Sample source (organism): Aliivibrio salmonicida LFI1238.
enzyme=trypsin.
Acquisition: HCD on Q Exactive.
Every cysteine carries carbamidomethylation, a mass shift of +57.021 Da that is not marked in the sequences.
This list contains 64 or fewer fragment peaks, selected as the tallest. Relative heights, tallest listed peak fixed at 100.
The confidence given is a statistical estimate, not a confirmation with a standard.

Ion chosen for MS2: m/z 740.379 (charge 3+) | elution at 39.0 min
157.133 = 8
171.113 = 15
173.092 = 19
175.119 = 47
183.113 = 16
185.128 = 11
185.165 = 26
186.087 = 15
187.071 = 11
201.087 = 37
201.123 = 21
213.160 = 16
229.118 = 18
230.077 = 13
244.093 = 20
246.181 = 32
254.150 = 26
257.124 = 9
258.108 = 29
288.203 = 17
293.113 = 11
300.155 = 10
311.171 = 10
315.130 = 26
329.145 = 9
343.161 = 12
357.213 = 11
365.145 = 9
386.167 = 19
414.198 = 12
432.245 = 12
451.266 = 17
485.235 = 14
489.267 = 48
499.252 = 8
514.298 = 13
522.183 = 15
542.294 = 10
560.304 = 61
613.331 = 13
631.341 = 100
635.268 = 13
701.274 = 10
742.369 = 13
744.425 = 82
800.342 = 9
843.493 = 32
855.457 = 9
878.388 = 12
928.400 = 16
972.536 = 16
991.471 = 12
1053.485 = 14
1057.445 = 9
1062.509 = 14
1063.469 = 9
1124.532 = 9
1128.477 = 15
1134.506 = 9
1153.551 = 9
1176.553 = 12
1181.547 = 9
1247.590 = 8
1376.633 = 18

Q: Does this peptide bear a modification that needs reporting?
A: No reportable modification.

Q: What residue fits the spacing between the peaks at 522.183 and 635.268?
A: Spacing 113.085 -> leucine or isoleucine (L/I), residue mass 113.084.

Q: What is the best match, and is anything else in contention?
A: GGDYEIKDIAGGAEVIAAGGEVK
Estimated probability: 0.99

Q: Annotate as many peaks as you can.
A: {"246.181": "y2 +VK", "432.245": "y4 +GE", "489.267": "y5 +G", "560.304": "y6 +A", "631.341": "y7 +A", "744.425": "y8 +I", "843.493": "y9 +V", "972.536": "y10 +E", "230.077": "b3 +GGD", "522.183": "b5 +YE", "635.268": "b6 +I", "878.388": "b8 +KD", "991.471": "b9 +I", "1062.509": "b10 +A", "1176.553": "b12 +GG", "1247.590": "b13 +A", "1376.633": "b14 +E", "357.213": "y3-H2O", "542.294": "y6-H2O", "613.331": "y7-H2O", "157.133": "int IA-CO", "173.092": "int AE-CO", "185.128": "int IA", "185.165": "int VI-CO", "186.087": "int AGG", "187.071": "int GE", "201.087": "int AE", "201.123": "int DI-CO", "213.160": "int VI", "229.118": "int DI", "244.093": "int GGE", "257.124": "int AGGA", "258.108": "int GAE", "293.113": "int YE", "300.155": "int DIA", "315.130": "int GGAE", "343.161": "int GGEV"}

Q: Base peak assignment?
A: At m/z 631.341 the ion is y7, which denotes the last 7 residues (AAGGEVK), charge 1+.